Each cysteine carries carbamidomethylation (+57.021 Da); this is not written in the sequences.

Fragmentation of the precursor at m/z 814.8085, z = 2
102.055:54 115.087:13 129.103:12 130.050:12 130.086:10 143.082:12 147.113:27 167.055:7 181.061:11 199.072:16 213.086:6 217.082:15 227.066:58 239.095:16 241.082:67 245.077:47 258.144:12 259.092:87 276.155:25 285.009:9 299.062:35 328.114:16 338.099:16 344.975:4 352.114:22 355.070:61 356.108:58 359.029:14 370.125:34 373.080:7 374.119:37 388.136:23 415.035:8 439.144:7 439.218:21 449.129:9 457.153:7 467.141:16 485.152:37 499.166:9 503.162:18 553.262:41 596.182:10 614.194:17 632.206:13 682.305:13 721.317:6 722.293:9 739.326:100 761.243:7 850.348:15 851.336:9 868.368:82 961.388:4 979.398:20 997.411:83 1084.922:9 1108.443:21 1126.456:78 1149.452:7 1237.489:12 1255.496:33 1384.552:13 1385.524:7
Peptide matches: {"EDEEEEEGENYQ[Deamidated]K": "99%"}
PTMs: deamidation on Q12
Calculated monoisotopic mass: 1627.6009 Da
Explained intensity: 75%
Backbone bonds with an ion: 11 of 12
From protein: Secretogranin-1 (CHGB, P05060)
Residues: 163-175
Precursor neutral mass: 1627.602 Da
Residues whose order the peaks leave open: E1-D2
Explained peaks:
m/z 102.055: a1
m/z 129.103: y1-H2O
m/z 130.086: y1-NH3
m/z 147.113: y1
m/z 217.082: a2
m/z 227.066: b2-H2O
m/z 241.082: internal-EE-H2O
m/z 245.077: b2
m/z 258.144: y2-H2O
m/z 259.092: internal-EE
m/z 276.155: y2
m/z 356.108: b3-H2O
m/z 370.125: internal-EEE-H2O
m/z 374.119: b3
m/z 388.136: internal-EEE
m/z 439.218: y3
m/z 485.152: b4-H2O
m/z 503.162: b4
m/z 553.262: y4
m/z 614.194: b5-H2O
m/z 632.206: b5
m/z 682.305: y5
m/z 721.317: y6-H2O
m/z 722.293: y6-NH3
m/z 739.326: y6
m/z 761.243: b6
m/z 851.336: y7-NH3
m/z 868.368: y7
m/z 979.398: y8-H2O
m/z 997.411: y8
m/z 1108.443: y9-H2O
m/z 1126.456: y9
m/z 1237.489: y10-H2O
m/z 1255.496: y10

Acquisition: Sample organism: Homo sapiens. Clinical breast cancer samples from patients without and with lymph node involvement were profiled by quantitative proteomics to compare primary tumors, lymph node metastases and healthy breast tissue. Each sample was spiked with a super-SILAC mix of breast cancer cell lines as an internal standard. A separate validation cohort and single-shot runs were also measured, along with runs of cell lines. Proteins were digested with trypsin. Tandem mass spectra were obtained by HCD.